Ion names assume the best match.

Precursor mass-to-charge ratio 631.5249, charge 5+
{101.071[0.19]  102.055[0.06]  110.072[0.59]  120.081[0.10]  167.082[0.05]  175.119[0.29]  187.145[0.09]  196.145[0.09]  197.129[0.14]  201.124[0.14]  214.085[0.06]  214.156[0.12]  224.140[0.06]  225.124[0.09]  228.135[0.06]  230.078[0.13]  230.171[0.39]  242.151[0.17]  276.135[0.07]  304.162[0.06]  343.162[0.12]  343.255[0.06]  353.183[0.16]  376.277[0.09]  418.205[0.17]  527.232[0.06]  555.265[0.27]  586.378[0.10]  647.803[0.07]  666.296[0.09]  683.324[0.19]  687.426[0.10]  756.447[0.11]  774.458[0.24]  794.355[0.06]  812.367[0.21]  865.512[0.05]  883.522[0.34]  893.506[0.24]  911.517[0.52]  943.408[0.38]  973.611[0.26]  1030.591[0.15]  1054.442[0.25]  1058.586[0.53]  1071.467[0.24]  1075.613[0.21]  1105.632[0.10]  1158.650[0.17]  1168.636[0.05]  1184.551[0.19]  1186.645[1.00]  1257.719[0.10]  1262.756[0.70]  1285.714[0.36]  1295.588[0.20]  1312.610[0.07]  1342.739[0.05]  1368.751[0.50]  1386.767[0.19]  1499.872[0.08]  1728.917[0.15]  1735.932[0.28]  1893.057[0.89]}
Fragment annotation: y1 = 175.119, y2 = 304.162, y3 = 418.205, y4 = 555.265, y5 = 683.324, y6 = 812.367, y7 = 943.408, y8 = 1071.467, y9 = 1184.551, y10 = 1312.610, b3 = 586.378, b4 = 687.426, b5 = 774.458, b6 = 911.517, b7 = 1058.586, b8 = 1186.645, b9 = 1285.714, b10 = 1386.767, b13 = 1728.917, y5-NH3 = 666.296, y6-H2O = 794.355, y8-NH3 = 1054.442, y8-H2O++ = 527.232, y10-NH3 = 1295.588, y10-H2O++ = 647.803, b5-H2O = 756.447, b6-H2O = 893.506, b8-H2O = 1168.636, b10-H2O = 1368.751, a6 = 883.522, a7 = 1030.591, a8 = 1158.650, a9 = 1257.719, internal-VT = 201.124, internal-IQ-CO = 214.156, internal-QV = 228.135, internal-ND = 230.078, internal-IQ = 242.151, internal-FQ = 276.135, internal-LND = 343.162, imm. Q = 101.071, imm. E = 102.055, imm. H = 110.072, imm. F = 120.081, cleaved tag = 230.171
Shortlist:
* K[TMT6plex]EVTSHFQVTLNDIQLQMEQHNER | 60%
* [TMT6plex]-KEVTSHFQVTLNDIQLQMEQHNER | 40%
These differ only in where the modification sits.
From protein: Alpha-taxilin (TXLNA, P40222)
Location: 271-294
Taxon: Homo sapiens
Observed mass: 3152.588 Da

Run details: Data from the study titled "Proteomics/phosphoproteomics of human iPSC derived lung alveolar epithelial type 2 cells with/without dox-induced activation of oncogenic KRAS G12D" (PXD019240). The origin of the sample is Homo sapiens. The sample: strain: iPSC line with NKX2-1 GFP and SFTPC tdTomato reporters; material: iPSC-derived alveolar epithelial type 2 cells; genotype: doxycycline-inducible KRAS G12D in AAVS1; extract: whole proteome; tmt mix: doxycycline vs vehicle. Cleaved with trypsin. MS/MS acquired on Q Exactive HF-X. Peaks come from MaxQuant's processed lists, in which most multiply charged fragments are given as 1+.